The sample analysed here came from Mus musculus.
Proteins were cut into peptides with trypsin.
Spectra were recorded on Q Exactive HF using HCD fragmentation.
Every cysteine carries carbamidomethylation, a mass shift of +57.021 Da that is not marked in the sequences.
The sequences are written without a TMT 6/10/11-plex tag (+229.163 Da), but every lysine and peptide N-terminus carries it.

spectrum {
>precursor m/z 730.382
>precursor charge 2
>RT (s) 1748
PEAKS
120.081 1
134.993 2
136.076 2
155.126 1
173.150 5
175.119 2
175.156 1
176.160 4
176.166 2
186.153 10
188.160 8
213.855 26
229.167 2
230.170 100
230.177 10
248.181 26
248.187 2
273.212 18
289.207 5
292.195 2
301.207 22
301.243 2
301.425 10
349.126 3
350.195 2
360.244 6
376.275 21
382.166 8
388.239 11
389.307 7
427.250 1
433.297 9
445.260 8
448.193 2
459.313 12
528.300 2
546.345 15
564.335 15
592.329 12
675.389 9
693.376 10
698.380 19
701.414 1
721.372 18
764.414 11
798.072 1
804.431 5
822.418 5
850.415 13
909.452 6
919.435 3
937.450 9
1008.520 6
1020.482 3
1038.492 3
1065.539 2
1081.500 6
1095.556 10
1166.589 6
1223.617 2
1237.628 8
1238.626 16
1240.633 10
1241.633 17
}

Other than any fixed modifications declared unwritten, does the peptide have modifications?
Yes, it is modified: oxidation on M8.

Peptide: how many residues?
Length: 9 residues.

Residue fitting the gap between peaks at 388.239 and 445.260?
That is a gap of 57.021, so it matches glycine (G) (residue mass 57.021).

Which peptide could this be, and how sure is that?
ASGFEESM[+15.9949]K, probability 99%

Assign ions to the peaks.
120.08 [immonium F] | 230.17 [cleaved tag] | 273.21 [a_1] | 301.21 [b_1] | 360.24 [a_2] | 376.28 [y_1] | 388.24 [b_2] | 427.25 [b_3-H2O] | 445.26 [b_3] | 459.31 [y_2-CH4SO] | 546.35 [y_3-CH4SO] | 564.34 [a_4] | 592.33 [b_4] | 675.39 [y_4-CH4SO] | 693.38 [a_5] | 698.38 [parent-CH4SO++] | 721.37 [b_5] | 804.43 [y_5-CH4SO] | 822.42 [a_6] | 850.42 [b_6] | 909.45 [a_7] | 919.44 [b_7-H2O] | 937.45 [b_7] | 1008.52 [y_7-CH4SO] | 1020.48 [b_8-CH4SO] | 1095.56 [y_8-CH4SO]

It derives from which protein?
Pre-mRNA-processing-splicing factor 8 (Prpf8, Q99PV0), residues 1506 to 1514.

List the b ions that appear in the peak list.
b1, b2, b3, b4, b5, b6 and b7.

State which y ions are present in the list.
y1.

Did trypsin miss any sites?
No, none.